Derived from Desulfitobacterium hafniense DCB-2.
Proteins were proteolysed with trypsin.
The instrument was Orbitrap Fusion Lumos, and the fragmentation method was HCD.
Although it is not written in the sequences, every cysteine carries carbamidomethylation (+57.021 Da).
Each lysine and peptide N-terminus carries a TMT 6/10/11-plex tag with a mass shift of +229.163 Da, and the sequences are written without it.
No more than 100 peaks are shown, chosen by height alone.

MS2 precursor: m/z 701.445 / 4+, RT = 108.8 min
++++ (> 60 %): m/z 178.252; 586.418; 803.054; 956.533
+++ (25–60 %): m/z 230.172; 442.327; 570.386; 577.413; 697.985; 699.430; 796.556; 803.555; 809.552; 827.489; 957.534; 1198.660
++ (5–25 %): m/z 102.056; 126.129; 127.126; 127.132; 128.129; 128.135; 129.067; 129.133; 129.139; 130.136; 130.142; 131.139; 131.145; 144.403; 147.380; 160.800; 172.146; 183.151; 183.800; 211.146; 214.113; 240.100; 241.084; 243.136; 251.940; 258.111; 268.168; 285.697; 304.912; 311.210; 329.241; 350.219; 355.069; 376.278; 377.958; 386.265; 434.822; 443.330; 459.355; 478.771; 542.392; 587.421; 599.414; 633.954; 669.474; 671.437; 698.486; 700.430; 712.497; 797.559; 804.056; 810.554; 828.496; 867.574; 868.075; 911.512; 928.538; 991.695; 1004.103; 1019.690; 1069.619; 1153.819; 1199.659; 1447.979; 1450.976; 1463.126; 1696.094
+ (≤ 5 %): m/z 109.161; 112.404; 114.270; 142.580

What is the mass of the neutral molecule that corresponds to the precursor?
2801.751 Da, from (m/z − 1.00728) × 4.

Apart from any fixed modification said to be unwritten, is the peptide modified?
No modification to report.

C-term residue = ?
Lysine, K.

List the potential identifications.
VIQEQEIEPLGAIKPIPIK
Estimated confidence: confident, 99%

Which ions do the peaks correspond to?
102.06 E immonium, 126.13 reporter ion, 127.13 reporter ion, 127.13 reporter ion, 128.13 reporter ion, 128.14 reporter ion, 129.07 internal-GA, 129.13 reporter ion, 129.14 reporter ion, 130.14 reporter ion, 130.14 reporter ion, 131.14 reporter ion, 131.15 reporter ion, 183.15 internal-PL-28, 211.15 internal-PL, 230.17 cleaved tag, 240.10 internal-QE-18, 243.14 internal-EI, 258.11 internal-QE, 268.17 internal-PLG, 329.24 b1, 376.28 y1, 442.33 b2, 443.33 b2+i, 542.39 a3, 570.39 b3, 577.41 y6^2, 586.42 y3, 587.42 y3+i, 599.41 internal-GAIK, 633.95 y7^2, 669.47 y8^2, 671.44 a4, 697.99 y9^2, 698.49 y9^2+i, 699.43 b4, 700.43 b4+i, 796.56 y5, 797.56 y5+i, 803.05 y11^2, 803.56 y11^2+i, 804.06 y11^2+2i, 809.55 internal-PLGAIK, 810.55 internal-PLGAIK+i, 827.49 b5, 828.50 b5+i, 867.57 y12^2, 868.08 y12^2+i, 928.54 a6, 956.53 b6, 957.53 b6+i, 1004.10 b14^2, 1069.62 b7, 1153.82 y6, 1198.66 b8, 1199.66 b8+i

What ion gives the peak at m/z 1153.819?
m/z 1153.819, ion y6, the last 6 residues (KPIPIK), charge 1+.

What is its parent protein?
Sigma54 specific transcriptional regulator, Fis family (Dhaf_1361, B8G299), residues 564 to 582.

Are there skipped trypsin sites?
The peptide contains none.

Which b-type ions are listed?
b1, b2, b3, b4, b5, b6, b7, b8 and b14.